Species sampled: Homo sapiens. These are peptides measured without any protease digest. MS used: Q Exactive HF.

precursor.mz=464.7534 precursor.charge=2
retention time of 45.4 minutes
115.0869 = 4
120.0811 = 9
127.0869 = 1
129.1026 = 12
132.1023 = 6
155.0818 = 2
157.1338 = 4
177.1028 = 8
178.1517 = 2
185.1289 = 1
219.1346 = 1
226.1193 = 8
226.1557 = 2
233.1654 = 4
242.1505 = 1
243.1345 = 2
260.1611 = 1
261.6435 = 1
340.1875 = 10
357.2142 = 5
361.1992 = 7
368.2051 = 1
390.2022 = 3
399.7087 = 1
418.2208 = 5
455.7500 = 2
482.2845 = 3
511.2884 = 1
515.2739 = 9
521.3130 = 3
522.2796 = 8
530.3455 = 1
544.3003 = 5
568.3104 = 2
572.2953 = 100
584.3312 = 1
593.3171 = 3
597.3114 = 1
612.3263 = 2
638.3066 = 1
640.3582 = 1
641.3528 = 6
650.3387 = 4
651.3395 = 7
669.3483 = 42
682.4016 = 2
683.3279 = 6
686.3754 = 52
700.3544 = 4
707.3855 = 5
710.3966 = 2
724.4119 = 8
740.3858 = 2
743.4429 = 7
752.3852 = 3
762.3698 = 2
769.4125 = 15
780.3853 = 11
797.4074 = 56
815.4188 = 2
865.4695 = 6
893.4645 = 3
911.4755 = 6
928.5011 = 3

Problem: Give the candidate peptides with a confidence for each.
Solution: GFRGPGPQL (confidence 99%)

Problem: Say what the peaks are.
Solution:
* 120.0811 = imm F
* 127.0869 = GP-CO internal
* 132.1023 = y1
* 155.0818 = GP internal
* 177.1028 = a2
* 226.1193 = PQ internal
* 242.1505 = y2-H2O
* 243.1345 = y2-NH3
* 260.1611 = y2
* 340.1875 = y3-NH3
* 357.2142 = y3
* 361.1992 = b3
* 368.2051 = RGPG internal
* 390.2022 = b8-H2O++
* 418.2208 = b4
* 455.7500 = p-H2O++
* 511.2884 = y5
* 515.2739 = b5
* 544.3003 = a6
* 568.3104 = y6
* 572.2953 = b6
* 641.3528 = a7
* 651.3395 = b7-H2O
* 669.3483 = b7
* 707.3855 = y7-NH3
* 724.4119 = y7
* 769.4125 = a8
* 780.3853 = b8-NH3
* 797.4074 = b8
* 928.5011 = p

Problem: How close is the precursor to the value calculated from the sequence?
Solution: Since the calculated m/z is 464.7536, the error works out to -0.4 ppm.

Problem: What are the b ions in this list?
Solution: b3, b4, b5, b6, b7 and b8.

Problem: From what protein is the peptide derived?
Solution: Chromogranin-A (CHGA, P10645), residues 382 to 390.

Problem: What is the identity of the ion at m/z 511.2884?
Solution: The annotation at m/z 511.2884 is y5, which stands for the last 5 residues (PGPQL), charge 1+.